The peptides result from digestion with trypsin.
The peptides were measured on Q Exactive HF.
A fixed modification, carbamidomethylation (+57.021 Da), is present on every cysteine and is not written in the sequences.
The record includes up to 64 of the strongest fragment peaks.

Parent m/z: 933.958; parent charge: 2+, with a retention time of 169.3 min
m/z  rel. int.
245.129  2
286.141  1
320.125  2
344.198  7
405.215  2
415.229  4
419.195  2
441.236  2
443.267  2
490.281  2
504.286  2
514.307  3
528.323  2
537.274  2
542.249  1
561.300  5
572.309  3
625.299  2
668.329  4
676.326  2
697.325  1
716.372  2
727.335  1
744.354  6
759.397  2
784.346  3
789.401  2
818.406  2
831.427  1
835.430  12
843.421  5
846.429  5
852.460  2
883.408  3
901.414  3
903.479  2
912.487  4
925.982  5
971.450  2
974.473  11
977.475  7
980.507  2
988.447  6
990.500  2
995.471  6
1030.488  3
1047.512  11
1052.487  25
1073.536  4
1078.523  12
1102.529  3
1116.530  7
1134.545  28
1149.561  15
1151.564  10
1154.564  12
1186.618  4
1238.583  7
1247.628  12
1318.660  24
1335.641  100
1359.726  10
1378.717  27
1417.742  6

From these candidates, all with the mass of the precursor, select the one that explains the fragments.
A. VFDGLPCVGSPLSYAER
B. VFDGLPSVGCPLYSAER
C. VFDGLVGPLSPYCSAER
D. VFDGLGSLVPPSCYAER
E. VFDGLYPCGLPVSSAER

(B)

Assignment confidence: firm, 99%
Fragment matches:
625.299 → y5
835.430 → y7
995.471 → y8
1052.487 → y9
1151.564 → y10
1238.583 → y11
1335.641 → y12
668.329 → y12^2
419.195 → b4
716.372 → b7
818.406 → y7-NH3
977.475 → y8-H2O
1134.545 → y10-NH3
286.141 → int. DGL
320.125 → int. FDG